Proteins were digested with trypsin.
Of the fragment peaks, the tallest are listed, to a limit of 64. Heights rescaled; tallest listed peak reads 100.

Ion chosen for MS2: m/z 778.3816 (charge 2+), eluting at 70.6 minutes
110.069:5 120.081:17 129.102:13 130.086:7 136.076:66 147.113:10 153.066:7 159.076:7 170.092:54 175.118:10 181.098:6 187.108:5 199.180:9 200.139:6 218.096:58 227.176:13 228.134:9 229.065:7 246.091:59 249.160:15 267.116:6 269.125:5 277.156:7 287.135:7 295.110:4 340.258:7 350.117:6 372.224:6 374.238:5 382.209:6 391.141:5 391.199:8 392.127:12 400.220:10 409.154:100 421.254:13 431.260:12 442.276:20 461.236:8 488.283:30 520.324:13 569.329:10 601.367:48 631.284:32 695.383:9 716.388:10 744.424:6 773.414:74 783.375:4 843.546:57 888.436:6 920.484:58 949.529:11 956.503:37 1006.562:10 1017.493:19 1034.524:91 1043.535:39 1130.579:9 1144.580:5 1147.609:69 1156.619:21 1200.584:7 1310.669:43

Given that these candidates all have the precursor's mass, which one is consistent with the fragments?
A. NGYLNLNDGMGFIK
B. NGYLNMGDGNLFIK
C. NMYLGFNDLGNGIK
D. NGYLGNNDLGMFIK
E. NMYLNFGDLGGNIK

It's E: NMYLNFGDLGGNIK. Totals of matched b and y ions: 1 for A, 1 for B, 10 for C, 1 for D and 13 for E.

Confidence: 99%
Explained peaks: 147.113 = y1, 374.238 = y3, 431.260 = y4, 488.283 = y5, 601.367 = y6, 716.388 = y7, 773.414 = y8, 920.484 = y9, 1034.524 = y10, 1147.609 = y11, 1310.669 = y12, 246.091 = b2, 409.154 = b3, 129.102 = y1-H2O, 130.086 = y1-NH3, 1017.493 = y10-NH3, 1130.579 = y11-NH3, 229.065 = b2-NH3, 391.141 = b3-H2O, 392.127 = b3-NH3, 218.096 = a2, 200.139 = int LN-CO, 228.134 = int LN, 249.160 = int YL-CO, 267.116 = int MY-CO, 277.156 = int YL, 295.110 = int MY, 391.199 = int YLN, 120.081 = immonium F, 136.076 = immonium Y